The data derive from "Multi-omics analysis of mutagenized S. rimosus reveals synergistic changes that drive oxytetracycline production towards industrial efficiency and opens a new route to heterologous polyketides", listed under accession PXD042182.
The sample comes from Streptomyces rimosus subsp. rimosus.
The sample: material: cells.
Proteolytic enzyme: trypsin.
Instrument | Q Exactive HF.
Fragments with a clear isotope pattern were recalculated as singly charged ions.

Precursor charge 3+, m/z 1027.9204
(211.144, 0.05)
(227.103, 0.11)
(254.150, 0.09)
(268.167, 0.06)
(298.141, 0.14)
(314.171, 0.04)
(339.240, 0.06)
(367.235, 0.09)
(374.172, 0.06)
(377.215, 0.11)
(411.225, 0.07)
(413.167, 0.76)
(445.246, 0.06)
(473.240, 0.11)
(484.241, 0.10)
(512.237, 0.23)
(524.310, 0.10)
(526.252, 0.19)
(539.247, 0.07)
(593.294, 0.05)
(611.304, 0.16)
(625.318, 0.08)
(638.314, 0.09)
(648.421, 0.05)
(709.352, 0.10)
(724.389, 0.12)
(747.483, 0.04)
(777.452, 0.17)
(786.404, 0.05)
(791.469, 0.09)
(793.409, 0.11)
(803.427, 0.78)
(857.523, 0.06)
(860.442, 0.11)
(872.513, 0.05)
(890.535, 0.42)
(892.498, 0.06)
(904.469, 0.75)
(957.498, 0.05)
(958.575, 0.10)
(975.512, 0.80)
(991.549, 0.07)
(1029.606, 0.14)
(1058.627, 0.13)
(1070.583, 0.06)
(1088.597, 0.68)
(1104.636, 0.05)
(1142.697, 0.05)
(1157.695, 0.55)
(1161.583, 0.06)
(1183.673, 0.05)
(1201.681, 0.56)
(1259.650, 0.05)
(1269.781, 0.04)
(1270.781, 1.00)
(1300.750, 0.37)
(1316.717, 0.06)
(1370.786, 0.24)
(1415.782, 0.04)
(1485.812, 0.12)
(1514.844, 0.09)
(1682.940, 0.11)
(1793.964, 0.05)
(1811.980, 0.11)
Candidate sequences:
1) GPVLPLAELPAVLPEADVVIIATPLTDTTR	0.99
Modifications: none; Calculated mass: 3080.7373 Da; Backbone bonds with an ion: 17 of 29; Protein: Glyoxylate/hydroxypyruvate reductase A (ghrA, A0ABY3Z2U6); Organism: Streptomyces rimosus; Observed mass: 3080.739 Da; Order not shown by the fragments: G1-V3, P5-E8, P10-A11, P14-A16, P24-L25, T26-D27, T28-R30
Annotation:
211.144	int LP
227.103	int PE
254.150	b3
268.167	int PAV
298.141	int PEA
314.171	int LAE
339.240	a4
367.235	b4
377.215	y3
411.225	int PLAE
413.167	int PEAD
512.237	int PEADV
524.310	int PLAEL
593.294	y5
611.304	int PEADVV
777.452	b8
786.404	y7-NH3
803.427	y7
890.535	b9
904.469	y8
957.498	y9-H2O
975.512	y9
1058.627	b11
1070.583	y10-H2O
1088.597	y10
1157.695	b12
1183.673	y11-H2O
1201.681	y11
1270.781	b13
1300.750	y12
1514.844	y14
1682.940	b17
1793.964	y17-H2O
1811.980	y17